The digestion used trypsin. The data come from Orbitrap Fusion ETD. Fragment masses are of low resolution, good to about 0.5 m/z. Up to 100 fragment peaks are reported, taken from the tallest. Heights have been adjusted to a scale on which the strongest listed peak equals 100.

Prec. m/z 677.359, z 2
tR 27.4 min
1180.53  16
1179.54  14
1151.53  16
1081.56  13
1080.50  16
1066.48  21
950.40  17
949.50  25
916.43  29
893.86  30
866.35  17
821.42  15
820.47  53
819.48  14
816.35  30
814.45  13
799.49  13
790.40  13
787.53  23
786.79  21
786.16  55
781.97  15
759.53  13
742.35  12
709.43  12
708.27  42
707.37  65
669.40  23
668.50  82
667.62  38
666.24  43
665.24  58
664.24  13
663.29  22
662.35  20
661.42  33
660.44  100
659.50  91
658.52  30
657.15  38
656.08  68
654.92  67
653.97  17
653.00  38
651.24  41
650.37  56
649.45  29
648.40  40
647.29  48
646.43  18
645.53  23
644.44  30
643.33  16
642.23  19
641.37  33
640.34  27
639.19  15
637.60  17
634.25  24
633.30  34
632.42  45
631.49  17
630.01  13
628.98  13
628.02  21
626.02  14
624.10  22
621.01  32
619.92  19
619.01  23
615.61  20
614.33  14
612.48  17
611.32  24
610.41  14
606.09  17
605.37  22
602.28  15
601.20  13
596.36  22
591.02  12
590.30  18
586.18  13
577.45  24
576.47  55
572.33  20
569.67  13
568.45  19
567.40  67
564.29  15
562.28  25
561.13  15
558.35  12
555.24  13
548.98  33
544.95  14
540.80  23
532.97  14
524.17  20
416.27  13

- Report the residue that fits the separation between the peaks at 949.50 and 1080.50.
  Gap of 131.00 observed, consistent with residue mass 131.04 for methionine (M).

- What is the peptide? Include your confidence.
  AMAMELGPHKIR, 99%

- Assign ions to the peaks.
  416.27: y3
650.37: y5
707.37: y6
820.47: y7
949.50: y8
1080.50: y9
1151.53: y10
576.47: y10++
647.29: b6
1066.48: b10
1179.54: b11
632.42: y5-H2O
668.50: p-H2O++
821.42: y7 isotope
950.40: y8 isotope
1081.56: y9 isotope

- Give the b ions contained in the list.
  b6, b10 and b11.